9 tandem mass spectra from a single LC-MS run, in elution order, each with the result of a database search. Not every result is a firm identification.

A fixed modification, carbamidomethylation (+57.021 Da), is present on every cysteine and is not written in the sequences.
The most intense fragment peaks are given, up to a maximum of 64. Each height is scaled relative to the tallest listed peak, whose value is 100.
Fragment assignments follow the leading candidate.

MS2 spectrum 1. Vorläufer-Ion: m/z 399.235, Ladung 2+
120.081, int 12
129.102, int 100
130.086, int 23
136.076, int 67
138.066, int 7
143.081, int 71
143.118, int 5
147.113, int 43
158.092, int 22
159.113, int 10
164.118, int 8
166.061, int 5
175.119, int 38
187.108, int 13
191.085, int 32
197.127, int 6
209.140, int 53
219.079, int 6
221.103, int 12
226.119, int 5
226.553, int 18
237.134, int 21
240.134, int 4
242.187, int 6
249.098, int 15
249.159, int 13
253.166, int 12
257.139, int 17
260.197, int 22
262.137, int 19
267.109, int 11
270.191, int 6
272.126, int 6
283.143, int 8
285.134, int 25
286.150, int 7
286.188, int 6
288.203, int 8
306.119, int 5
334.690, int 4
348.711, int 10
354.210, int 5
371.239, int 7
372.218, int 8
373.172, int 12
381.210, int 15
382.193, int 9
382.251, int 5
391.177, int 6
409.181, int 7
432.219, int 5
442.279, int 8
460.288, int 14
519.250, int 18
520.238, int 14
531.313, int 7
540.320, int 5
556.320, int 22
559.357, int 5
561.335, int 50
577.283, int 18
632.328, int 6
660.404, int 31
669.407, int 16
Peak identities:
| m/z | ion |
|---|---|
| 209.140 | a2 |
| 237.134 | b2 |
| 442.279 | y4-H2O |
| 460.288 | y4 |
| 561.335 | y5 |
| 660.404 | y6 |
Matches:
  HVTLART (uncertain, 45%)
  something else (uncertain, 55%)
Precursor neutral mass: 796.455 Da

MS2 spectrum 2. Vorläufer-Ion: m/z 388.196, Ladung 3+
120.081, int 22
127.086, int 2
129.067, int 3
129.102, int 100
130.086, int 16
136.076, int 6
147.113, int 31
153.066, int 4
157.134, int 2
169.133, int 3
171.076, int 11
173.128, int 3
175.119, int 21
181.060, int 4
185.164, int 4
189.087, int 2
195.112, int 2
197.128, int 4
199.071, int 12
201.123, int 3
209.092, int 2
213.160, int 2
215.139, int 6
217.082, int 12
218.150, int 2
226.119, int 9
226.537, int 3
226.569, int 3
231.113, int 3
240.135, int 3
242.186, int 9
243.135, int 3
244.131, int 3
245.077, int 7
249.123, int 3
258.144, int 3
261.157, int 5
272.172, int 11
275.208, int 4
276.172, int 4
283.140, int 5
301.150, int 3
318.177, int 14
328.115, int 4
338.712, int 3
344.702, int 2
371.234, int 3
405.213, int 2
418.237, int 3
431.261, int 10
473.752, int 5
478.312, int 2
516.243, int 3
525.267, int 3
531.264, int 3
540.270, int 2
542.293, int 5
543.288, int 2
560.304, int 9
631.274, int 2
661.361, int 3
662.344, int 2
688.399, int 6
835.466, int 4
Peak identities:
| m/z | ion |
|---|---|
| 120.081 | immonium F |
| 129.102 | y1-H2O |
| 130.086 | y1-NH3 |
| 147.113 | y1 |
| 189.087 | a2 |
| 199.071 | b2-H2O |
| 217.082 | b2 |
| 244.131 | y2-NH3 |
| 261.157 | y2 |
| 301.150 | y3-NH3 |
| 318.177 | y3 |
| 328.115 | b3 |
| 344.702 | y6^2+ |
| 405.213 | internal FKE |
| 418.237 | y7^2+ |
| 431.261 | y4 |
| 473.752 | y8^2+ |
| 516.243 | internal E(-h2o)FKE |
| 531.264 | y9^2+ |
| 542.293 | y5-H2O |
| 560.304 | y5 |
| 688.399 | y6 |
| 835.466 | y7 |
Matches:
  TDE(-h2o)FKELGNK (favoured, 75%)
  T(-h2o)DEFKELGNK (outside chance, 5%)
  TD(-h2o)EFKELGNK (outside chance, 5%)
Positional isomers that this scan does not fully resolve.
Protein: Elongation factor Ts (tsf, H9UB54)
Precursor neutral mass: 1161.566 Da

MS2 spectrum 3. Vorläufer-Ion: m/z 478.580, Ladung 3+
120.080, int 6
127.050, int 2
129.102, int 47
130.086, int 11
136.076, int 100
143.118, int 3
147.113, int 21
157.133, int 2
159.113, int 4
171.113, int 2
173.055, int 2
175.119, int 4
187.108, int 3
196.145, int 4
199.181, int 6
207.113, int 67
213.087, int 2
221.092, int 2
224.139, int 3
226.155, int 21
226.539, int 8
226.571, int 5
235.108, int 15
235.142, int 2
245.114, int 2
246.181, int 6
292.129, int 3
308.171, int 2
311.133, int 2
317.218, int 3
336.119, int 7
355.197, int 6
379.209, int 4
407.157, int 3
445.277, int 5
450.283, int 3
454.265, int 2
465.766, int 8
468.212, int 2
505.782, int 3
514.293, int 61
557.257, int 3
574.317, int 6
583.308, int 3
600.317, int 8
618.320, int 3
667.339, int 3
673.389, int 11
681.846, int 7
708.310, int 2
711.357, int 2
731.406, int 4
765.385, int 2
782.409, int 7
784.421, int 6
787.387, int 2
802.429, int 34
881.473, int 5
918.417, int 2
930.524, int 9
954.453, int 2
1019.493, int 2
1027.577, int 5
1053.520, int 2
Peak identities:
| m/z | ion |
|---|---|
| 129.102 | y1-H2O |
| 130.086 | y1-NH3 |
| 136.076 | immonium Y |
| 143.118 | internal AV-CO |
| 147.113 | y1 |
| 159.113 | y3^2+ |
| 171.113 | internal AV |
| 173.055 | internal GD |
| 207.113 | a2 |
| 213.087 | internal DP |
| 221.092 | internal YG |
| 226.155 | internal PK |
| 235.108 | b2 |
| 246.181 | y2 |
| 292.129 | b3 |
| 317.218 | y3 |
| 336.119 | internal YGD |
| 355.197 | internal PKE |
| 407.157 | b4 |
| 445.277 | y4 |
| 454.265 | internal PKEV |
| 465.766 | y8^2+ |
| 505.782 | y9-NH3^2+ |
| 514.293 | y9^2+ |
| 574.317 | y5 |
| 583.308 | internal PKEVE |
| 600.317 | y11^2+ |
| 673.389 | y6 |
| 681.846 | y12^2+ |
| 784.421 | y7-H2O |
| 802.429 | y7 |
| 930.524 | y8 |
| 1027.577 | y9 |
Matches:
  AYGDPKEVEQAVK (secure, 99%)
Molecular formula: C63H100N16O22
Bond coverage: 12 of 12
Protein: ABC-type Fe3+-hydroxamate transport system, periplasmic component (Ferpe_0795, H9UBL8)
Precursor neutral mass: 1432.718 Da
Termini: one end was not made by the enzyme
Order taken from the database: none

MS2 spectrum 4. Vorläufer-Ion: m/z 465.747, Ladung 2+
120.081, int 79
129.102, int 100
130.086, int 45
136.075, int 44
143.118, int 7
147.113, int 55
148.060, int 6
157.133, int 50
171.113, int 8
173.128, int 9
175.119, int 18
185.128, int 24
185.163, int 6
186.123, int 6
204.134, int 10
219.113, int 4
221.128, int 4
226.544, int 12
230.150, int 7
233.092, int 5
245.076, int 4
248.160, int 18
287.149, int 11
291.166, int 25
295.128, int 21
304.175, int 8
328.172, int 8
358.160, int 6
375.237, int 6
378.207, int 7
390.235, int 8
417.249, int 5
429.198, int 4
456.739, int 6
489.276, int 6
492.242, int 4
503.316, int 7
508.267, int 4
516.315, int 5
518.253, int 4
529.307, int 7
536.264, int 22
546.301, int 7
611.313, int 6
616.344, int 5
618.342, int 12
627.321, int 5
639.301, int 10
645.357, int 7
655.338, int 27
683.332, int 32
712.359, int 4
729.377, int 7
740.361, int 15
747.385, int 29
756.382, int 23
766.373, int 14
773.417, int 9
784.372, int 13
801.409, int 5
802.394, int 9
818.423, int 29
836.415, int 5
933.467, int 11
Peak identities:
| m/z | ion |
|---|---|
| 120.081 | immonium F |
| 129.102 | y1-H2O |
| 130.086 | y1-NH3 |
| 147.113 | y1 |
| 230.150 | y2-H2O |
| 248.160 | y2 |
| 287.149 | b2-NH3 |
| 304.175 | b2 |
| 456.739 | prec-H2O^2+ |
| 508.267 | a4 |
| 518.253 | b4-H2O |
| 536.264 | b4 |
| 627.321 | y5 |
| 655.338 | a5 |
| 683.332 | b5 |
| 756.382 | a6 |
| 766.373 | b6-H2O |
| 784.372 | b6 |
Matches:
  FRMTFTK (probable, 90%)
Molecular formula: C43H67N11O10S
Bond coverage: 4 of 6
Protein: Transcriptional regulator with HTH domain and aminotransferase domain (Ferpe_0343, H9UAE1)
Precursor neutral mass: 929.479 Da
Termini: one end was not made by the enzyme
Order taken from the database: F1-R2, M3-T4

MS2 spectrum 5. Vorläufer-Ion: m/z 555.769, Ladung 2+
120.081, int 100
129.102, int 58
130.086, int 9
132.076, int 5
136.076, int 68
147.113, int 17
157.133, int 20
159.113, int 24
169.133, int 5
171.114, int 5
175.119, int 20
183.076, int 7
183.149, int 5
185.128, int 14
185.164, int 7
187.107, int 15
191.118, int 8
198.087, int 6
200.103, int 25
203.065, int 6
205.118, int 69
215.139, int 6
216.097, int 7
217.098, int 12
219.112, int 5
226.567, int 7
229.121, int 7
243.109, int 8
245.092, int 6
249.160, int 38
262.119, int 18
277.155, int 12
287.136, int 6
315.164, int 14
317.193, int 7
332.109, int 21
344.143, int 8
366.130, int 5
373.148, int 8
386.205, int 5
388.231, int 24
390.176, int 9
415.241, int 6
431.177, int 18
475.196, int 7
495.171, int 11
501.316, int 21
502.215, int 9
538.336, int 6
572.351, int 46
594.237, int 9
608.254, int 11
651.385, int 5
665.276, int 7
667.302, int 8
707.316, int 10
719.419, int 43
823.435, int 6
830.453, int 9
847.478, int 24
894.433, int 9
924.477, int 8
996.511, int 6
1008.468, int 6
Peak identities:
| m/z | ion |
|---|---|
| 129.102 | y1-H2O |
| 130.086 | y1-NH3 |
| 136.076 | immonium Y |
| 147.113 | y1 |
| 229.121 | b2 |
| 386.205 | y3-H2O |
| 707.316 | b6 |
Matches:
  DISEVYEQK (outside chance, 25%)
  something else (favoured, 75%)
Precursor neutral mass: 1109.523 Da

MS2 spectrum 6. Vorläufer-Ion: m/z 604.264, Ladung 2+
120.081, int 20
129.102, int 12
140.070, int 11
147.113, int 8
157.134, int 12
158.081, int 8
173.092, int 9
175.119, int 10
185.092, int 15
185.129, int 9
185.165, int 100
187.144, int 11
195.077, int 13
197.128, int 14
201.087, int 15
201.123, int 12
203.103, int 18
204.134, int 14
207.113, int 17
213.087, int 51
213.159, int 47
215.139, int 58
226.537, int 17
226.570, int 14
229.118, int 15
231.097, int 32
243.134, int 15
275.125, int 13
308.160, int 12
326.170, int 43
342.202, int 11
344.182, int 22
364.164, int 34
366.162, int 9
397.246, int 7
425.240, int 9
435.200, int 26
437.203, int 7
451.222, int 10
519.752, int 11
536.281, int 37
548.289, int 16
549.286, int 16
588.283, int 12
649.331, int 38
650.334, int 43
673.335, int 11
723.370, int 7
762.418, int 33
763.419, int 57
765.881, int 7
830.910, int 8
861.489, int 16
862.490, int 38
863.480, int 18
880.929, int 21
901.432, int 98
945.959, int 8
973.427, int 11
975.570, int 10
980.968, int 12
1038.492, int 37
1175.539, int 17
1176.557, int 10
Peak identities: nothing assigned
Matches: no confident match
Precursor neutral mass: 1206.513 Da

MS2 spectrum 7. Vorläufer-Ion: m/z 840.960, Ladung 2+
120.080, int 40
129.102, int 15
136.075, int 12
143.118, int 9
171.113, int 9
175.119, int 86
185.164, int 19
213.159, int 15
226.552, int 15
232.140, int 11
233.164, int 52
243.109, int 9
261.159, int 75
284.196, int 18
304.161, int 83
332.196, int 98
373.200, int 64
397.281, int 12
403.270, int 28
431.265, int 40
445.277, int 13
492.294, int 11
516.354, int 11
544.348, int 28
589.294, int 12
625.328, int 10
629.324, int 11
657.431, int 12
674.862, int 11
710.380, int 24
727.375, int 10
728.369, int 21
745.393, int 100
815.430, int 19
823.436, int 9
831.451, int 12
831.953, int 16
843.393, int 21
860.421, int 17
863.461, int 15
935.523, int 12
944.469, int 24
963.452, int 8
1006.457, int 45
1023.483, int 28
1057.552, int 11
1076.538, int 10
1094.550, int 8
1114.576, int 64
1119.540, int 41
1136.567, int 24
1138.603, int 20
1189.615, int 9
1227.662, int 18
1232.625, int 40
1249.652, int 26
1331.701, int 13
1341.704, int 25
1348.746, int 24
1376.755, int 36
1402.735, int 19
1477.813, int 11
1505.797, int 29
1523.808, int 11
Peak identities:
| m/z | ion |
|---|---|
| 120.080 | immonium F |
| 136.075 | immonium Y |
| 143.118 | internal AV-CO |
| 171.113 | internal AV |
| 175.119 | y1 |
| 185.164 | internal VL-CO |
| 213.159 | internal VL |
| 233.164 | a2 |
| 261.159 | b2 |
| 284.196 | internal LAV |
| 304.161 | y2 |
| 332.196 | b3 |
| 397.281 | internal LAVL |
| 403.270 | a4 |
| 431.265 | b4 |
| 516.354 | a5 |
| 544.348 | b5 |
| 625.328 | y10^2+ |
| 657.431 | b6 |
| 674.862 | y11^2+ |
| 710.380 | y12^2+ |
| 728.369 | y6-NH3 |
| 745.393 | y6 |
| 831.451 | prec-H2O^2+ |
| 831.953 | prec-H2O^2+ isotope |
| 843.393 | y7-NH3 |
| 860.421 | y7 |
| 935.523 | b8 |
| 1006.457 | y8-NH3 |
| 1023.483 | y8 |
| 1119.540 | y9-NH3 |
| 1136.567 | y9 |
| 1232.625 | y10-NH3 |
| 1249.652 | y10 |
| 1331.701 | y11-NH3 |
| 1376.755 | b12 |
| 1402.735 | y12-NH3 |
| 1505.797 | b13 |
Matches:
  FLAVLLYDVGREER via the M+1 peak (secure, 99%)
Molecular formula: C77H122N20O22
Bond coverage: 9 of 13
Protein: CRISPR system Cms protein Csm2 (Ferpe_1553, H9UDM7)
Precursor neutral mass: 1679.905 Da (M+1 peak)
Order taken from the database: F1-L2, V9-E12

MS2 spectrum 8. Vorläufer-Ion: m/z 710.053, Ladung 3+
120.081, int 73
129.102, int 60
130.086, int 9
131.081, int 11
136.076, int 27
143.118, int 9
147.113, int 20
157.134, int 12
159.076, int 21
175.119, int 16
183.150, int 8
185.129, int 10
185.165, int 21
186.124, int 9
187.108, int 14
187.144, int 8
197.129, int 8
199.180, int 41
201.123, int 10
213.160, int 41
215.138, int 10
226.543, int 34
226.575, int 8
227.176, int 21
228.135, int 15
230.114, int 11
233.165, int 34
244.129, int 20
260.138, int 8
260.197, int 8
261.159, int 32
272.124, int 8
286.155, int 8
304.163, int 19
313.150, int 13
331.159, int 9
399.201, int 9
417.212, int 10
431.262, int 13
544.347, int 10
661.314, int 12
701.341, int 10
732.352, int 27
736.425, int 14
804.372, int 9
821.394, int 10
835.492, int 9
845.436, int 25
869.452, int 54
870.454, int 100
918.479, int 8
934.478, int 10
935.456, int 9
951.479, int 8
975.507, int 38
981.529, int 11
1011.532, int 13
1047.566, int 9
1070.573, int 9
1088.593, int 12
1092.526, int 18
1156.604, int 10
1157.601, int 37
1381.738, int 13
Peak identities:
| m/z | ion |
|---|---|
| 129.102 | y1-H2O |
| 130.086 | y1-NH3 |
| 136.076 | immonium Y |
| 147.113 | y1 |
| 199.180 | a2 |
| 227.176 | b2 |
| 260.197 | y2 |
| 736.425 | y6 |
| 835.492 | y7 |
| 845.436 | b8-NH3 |
| 934.478 | b17^2+ |
Matches:
  IIASYGKEDIAMVYLAEIK via the M+1 peak (favoured, 65%)
  something else (outside chance, 35%)
Precursor neutral mass: 2127.137 Da (M+1 peak)

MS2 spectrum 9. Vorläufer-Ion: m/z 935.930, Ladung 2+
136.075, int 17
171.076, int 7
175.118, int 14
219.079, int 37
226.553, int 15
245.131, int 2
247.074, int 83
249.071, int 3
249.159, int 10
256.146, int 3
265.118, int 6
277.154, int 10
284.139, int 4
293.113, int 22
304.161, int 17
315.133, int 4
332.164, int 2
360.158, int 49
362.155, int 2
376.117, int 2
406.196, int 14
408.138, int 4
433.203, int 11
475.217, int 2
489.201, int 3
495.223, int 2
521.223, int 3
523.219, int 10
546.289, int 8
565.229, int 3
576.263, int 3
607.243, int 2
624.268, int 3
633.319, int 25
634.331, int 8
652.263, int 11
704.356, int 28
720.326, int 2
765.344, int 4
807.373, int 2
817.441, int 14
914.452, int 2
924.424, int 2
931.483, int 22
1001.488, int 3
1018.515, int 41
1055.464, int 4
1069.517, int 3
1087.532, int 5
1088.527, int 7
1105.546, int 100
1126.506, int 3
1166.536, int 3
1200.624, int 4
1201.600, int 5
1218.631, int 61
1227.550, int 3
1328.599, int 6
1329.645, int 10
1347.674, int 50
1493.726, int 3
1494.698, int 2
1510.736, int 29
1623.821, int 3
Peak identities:
| m/z | ion |
|---|---|
| 924.424 | y8 |
| 1055.464 | y9 |
| 1126.506 | y10 |
| 1227.550 | y11 |
| 1328.599 | y12 |
Matches:
  GTTPWTTAMEDFADSLK (favoured, 65%)
  something else (outside chance, 35%)
Precursor neutral mass: 1869.845 Da

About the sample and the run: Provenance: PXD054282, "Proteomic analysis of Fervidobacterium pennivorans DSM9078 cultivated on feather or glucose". Sample source (organism): Fervidobacterium pennivorans DSM 9078. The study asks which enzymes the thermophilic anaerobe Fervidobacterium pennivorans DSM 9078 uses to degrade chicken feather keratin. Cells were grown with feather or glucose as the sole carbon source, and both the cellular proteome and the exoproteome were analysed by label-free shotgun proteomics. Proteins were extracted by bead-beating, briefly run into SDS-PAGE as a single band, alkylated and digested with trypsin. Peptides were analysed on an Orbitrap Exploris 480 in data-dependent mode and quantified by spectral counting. The peptides come from proteins digested with trypsin. Acquisition was done on Orbitrap Exploris 480.